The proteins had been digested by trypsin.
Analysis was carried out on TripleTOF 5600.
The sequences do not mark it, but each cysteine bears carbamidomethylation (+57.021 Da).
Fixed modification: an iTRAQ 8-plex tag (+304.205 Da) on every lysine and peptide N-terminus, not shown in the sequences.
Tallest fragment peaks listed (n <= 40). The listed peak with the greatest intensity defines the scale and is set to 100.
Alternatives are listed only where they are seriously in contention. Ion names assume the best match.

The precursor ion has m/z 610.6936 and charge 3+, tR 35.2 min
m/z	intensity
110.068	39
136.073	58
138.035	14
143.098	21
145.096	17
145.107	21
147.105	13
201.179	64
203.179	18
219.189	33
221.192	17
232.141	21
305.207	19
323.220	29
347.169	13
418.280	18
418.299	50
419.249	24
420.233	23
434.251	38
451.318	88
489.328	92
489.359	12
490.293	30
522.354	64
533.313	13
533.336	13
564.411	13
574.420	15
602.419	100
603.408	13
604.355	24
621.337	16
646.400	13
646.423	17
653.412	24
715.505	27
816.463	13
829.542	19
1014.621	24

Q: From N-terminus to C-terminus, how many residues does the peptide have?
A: Peptide length = 11 residues.

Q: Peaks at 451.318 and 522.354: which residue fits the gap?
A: The match is alanine (A): gap 71.036, residue mass 71.037.

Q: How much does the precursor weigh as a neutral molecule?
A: Computed: 1829.059 Da. Method: (m/z − 1.00728) × 3.

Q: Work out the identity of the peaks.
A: y1+ 451.32, y2+ 522.35, y4+ 816.46, b1+ 418.30, b2+ 489.33, b3+ 602.42, b4+ 715.51, b5+ 829.54, b7+ 1014.62, a3+ 574.42, imm(Y) 136.07

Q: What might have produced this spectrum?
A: {"IAILNANYMAK": "confident"}